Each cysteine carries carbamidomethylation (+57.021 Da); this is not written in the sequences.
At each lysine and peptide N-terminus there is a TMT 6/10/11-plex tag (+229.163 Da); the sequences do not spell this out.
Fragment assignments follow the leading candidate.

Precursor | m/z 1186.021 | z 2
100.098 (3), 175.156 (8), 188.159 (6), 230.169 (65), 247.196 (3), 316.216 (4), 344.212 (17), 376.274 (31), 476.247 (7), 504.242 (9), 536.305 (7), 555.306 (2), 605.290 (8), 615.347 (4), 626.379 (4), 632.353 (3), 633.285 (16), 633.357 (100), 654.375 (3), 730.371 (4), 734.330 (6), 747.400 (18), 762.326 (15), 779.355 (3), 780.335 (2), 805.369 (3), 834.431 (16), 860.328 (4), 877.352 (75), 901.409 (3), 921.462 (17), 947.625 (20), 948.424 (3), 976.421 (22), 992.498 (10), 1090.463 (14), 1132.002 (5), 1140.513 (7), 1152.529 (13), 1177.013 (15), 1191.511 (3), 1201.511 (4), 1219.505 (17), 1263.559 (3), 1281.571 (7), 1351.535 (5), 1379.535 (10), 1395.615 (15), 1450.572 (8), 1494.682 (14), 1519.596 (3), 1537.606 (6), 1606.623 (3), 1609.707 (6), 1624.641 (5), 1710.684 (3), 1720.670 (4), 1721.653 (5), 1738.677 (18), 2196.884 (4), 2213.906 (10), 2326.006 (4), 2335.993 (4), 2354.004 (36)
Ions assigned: 633.357 is y(3) | 877.352 is b(5) | 230.169 is cleaved tag | 376.274 is y(1) | 976.421 is b(6) | 747.400 is y(4) | 1738.677 is b(13) | 1219.505 is b(8) | 344.212 is b(1) | 921.462 is y(6) | 633.285 is b(3) | 834.431 is y(5) | 1395.615 is y(10) | 762.326 is b(4) | 1177.013 is parent-H2O^2+ | 1494.682 is y(11) | 1090.463 is b(7) | 1152.529 is y(8) | 992.498 is y(7) | 1379.535 is b(9) | 504.242 is b(2) | 1450.572 is b(10) | 605.290 is a(3) | 1281.571 is y(9) | 536.305 is y(2) | 476.247 is a(2) | 1537.606 is b(11) | 1609.707 is y(12) | 734.330 is a(4) | 1721.653 is b(13)-NH3 | 1624.641 is b(12) | 1351.535 is a(9) | 316.216 is a(1) | 1720.670 is b(13)-H2O | 730.371 is y(4)-NH3 | 860.328 is b(5)-NH3 | 615.347 is y(3)-H2O | 1606.623 is b(12)-H2O | 1519.596 is b(11)-H2O | 1191.511 is a(8) | 1710.684 is a(13) | 1263.559 is y(9)-H2O | 948.424 is a(6)
Proposed peptide: NCEEDVNECASSNPCK 99%
Mods: only the fixed ones; Backbone bonds with an ion: 15 of 15; From protein: EGF-like domain-containing protein (NEMVEDRAFT_v1g87929, A7RNQ6); Protein's organism: Nematostella vectensis

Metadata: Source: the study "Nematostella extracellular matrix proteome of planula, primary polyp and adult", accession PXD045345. The material is from Nematostella vectensis. Sample conditions: material: decellularized mesoglea (extracellular matrix). Proteins were subjected to digestion with trypsin. Instrument used: Q Exactive.